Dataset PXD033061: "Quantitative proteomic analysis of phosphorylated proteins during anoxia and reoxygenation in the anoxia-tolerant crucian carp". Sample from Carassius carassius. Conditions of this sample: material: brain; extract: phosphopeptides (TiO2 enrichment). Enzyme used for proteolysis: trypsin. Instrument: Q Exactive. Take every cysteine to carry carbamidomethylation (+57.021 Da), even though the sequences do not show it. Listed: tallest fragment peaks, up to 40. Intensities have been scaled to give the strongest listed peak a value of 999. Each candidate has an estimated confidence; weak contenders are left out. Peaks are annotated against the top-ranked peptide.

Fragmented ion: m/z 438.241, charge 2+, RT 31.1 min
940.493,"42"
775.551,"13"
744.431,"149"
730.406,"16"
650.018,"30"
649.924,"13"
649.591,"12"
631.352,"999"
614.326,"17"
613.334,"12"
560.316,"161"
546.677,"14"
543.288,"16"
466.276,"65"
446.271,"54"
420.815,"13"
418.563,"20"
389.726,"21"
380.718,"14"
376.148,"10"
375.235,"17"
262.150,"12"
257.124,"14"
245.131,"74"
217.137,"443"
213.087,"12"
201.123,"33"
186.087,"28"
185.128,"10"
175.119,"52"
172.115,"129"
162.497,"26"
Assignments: y(1) +R = 175.119, y(2) +S = 262.150, y(3) +L = 375.235, y(4) +A = 446.271, y(5) +N = 560.316, y(6) +A = 631.352, y(7) +I = 744.431, b(2) +MI = 245.131, b(6) = 614.326, y(5)-NH3 = 543.288, y(6)-H2O = 613.334, a(2) = 217.137, internal IA = 185.128, internal AN = 186.087, internal LS = 201.123, internal ANA = 257.124
Proposed peptide: MIANALSR - 99%
Modifications: none; Formula: C36H66N12O11S; Matched intensity: 82%; Cleavages seen: 7 of 7; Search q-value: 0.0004; Precursor neutral mass: 874.467 Da